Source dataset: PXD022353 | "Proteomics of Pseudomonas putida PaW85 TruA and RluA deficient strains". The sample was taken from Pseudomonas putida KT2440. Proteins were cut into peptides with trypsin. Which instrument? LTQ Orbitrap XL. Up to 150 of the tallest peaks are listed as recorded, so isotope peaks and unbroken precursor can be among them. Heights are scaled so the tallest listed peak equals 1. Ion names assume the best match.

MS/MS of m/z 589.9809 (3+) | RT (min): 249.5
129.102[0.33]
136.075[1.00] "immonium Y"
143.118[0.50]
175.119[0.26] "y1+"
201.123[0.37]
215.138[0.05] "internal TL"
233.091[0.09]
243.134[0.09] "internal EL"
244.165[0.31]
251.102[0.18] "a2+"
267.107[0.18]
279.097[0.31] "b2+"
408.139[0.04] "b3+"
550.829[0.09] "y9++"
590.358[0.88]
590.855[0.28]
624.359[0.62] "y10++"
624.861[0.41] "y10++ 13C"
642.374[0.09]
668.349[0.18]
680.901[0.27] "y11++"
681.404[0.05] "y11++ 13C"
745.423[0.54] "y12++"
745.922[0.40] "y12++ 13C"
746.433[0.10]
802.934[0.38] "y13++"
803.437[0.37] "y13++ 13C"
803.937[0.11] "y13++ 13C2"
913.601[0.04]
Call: YDELFTLIQ(+0.98)AELRR [0.80]